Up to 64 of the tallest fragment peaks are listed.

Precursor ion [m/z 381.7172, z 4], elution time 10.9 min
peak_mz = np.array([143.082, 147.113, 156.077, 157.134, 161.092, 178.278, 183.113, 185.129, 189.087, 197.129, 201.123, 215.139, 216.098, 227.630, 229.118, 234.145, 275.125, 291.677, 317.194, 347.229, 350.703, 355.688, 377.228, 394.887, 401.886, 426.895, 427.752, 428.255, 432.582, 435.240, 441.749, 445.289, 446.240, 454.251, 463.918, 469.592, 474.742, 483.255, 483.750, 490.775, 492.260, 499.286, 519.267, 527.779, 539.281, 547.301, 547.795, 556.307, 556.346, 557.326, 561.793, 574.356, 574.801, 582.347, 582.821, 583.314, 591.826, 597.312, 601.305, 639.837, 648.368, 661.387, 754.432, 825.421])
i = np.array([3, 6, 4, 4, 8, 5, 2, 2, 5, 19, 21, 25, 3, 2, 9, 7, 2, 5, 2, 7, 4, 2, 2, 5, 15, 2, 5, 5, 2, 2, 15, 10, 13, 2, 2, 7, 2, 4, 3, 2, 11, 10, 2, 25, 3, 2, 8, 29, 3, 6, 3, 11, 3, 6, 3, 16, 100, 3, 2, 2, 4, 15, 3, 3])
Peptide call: VEIANSRTAHARAK
Match confidence: 99%
Molecular formula: C63H110N24O20
Calculated mass: 1522.8328 Da
Error: +4.5 ppm
Bonds covered: 8 of 13
Fragment annotation: {"y1": 147.11, "int(IA-CO)": 157.13, "int(IA)": 185.13, "a2": 201.12, "b2": 229.12, "y5^2+": 291.68, "y11^3+": 394.89, "y12^3+": 432.58, "y4": 445.29, "y9-NH3^2+": 490.78, "y9^2+": 499.29, "y10-H2O^2+": 547.30, "y10-NH3^2+": 547.80, "y10^2+": 556.31, "y5": 582.35, "y11-H2O^2+": 582.82, "y11-NH3^2+": 583.31, "y11^2+": 591.83, "y12^2+": 648.37, "y7": 754.43}

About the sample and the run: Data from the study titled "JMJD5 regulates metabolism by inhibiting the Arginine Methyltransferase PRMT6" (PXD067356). Species listed for the study: Homo sapiens and Mus musculus. Recorded for this sample: genotype: JMJD5 wild type. Protein digestion was performed with trypsin. Data were collected with HCD fragmentation on Orbitrap Fusion Lumos.